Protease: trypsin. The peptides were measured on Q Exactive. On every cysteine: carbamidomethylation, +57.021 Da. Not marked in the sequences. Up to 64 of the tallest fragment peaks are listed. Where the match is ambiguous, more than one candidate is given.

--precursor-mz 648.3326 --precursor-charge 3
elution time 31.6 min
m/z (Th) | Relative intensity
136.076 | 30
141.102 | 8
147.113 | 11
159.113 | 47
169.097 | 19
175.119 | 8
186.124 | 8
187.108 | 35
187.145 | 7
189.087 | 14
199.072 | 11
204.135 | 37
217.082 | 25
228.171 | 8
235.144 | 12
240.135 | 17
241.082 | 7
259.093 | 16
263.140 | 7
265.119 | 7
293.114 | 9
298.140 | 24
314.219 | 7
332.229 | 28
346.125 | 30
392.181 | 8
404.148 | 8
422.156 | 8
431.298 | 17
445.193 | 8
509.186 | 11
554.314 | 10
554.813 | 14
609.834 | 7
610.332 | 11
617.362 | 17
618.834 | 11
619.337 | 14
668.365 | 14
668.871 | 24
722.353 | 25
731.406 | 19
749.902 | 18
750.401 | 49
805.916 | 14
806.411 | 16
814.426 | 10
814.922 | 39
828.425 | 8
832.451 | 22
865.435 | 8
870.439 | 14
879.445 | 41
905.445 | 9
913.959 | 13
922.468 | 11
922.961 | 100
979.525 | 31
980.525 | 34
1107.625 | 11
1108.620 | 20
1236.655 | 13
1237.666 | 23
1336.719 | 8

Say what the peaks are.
[(147.113, "y1 +K"), (204.135, "y2 +G"), (332.229, "y3 +K"), (431.298, "y4 +V"), (617.362, "y6 +GE"), (731.406, "y7 +N"), (832.451, "y8 +T"), (979.525, "y9 +F"), (1107.625, "y10 +K"), (554.314, "y10^2"), (1236.655, "y11 +E"), (618.834, "y11^2"), (668.365, "y12^2 +V"), (749.902, "y13^2 +Y"), (814.426, "y14^2 +E"), (922.468, "y16^2 +SE"), (187.108, "b2 +VS"), (445.193, "b4 +EE"), (870.439, "b15^2"), (186.124, "y2-H2O"), (314.219, "y3-H2O"), (609.834, "y11-H2O^2"), (805.916, "y14-NH3^2"), (169.097, "b2-H2O"), (298.140, "b3-H2O"), (159.113, "a2"), (189.087, "SE-CO internal"), (199.072, "SE-H2O internal"), (217.082, "SE internal"), (228.171, "VK internal"), (235.144, "YV-CO internal"), (241.082, "EE-H2O internal"), (259.093, "EE internal"), (263.140, "YV internal"), (265.119, "EY-CO internal"), (293.114, "EY internal"), (346.125, "SEE internal"), (392.181, "EYV internal"), (404.148, "EEY-H2O internal"), (422.156, "EEY internal"), (509.186, "SEEY internal"), (136.076, "imm. Y"), (554.813, "y10^2 isotope"), (619.337, "y11^2 isotope"), (806.411, "y14-NH3^2 isotope"), (980.525, "y9 isotope")]

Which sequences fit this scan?
VSEEYVEKFTNGEVKGK (prob. 99%)

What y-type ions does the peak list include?
y1, y2, y3, y4, y6, y7, y8, y9, y10, y11, y12, y13, y14 and y16.